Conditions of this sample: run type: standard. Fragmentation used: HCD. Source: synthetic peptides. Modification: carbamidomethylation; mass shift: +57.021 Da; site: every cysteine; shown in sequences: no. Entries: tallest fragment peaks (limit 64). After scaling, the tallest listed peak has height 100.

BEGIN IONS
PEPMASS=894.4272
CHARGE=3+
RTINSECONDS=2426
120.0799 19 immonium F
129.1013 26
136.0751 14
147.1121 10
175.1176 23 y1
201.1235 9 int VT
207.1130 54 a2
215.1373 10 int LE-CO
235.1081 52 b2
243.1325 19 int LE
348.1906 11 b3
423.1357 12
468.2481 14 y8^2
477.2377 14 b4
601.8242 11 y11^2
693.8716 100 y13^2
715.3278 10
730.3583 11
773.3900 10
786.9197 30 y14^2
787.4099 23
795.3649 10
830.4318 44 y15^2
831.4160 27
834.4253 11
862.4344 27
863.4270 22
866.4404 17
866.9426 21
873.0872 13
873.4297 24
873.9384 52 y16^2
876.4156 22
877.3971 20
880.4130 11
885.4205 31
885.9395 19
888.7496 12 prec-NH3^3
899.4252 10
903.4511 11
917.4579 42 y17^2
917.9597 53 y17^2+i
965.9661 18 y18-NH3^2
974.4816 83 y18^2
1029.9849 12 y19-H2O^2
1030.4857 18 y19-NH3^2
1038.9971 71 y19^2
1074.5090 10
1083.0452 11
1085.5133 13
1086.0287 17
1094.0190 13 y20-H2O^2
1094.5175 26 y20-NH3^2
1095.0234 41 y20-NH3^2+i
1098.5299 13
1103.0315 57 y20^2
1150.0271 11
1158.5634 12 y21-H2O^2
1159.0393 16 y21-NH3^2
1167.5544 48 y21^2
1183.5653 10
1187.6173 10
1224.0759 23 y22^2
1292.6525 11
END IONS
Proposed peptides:
* SFLEQENSSSWPSPAVTSSSERIR - 90%
Mods: none
Theoretical neutral mass: 2680.2729 Da
Precursor error: -4.9 ppm
Intensity explained: 66%
Observed mass: 2680.260 Da
Stretches of unproven order: S1-F2, P12-S13, P14-V16, T17-I23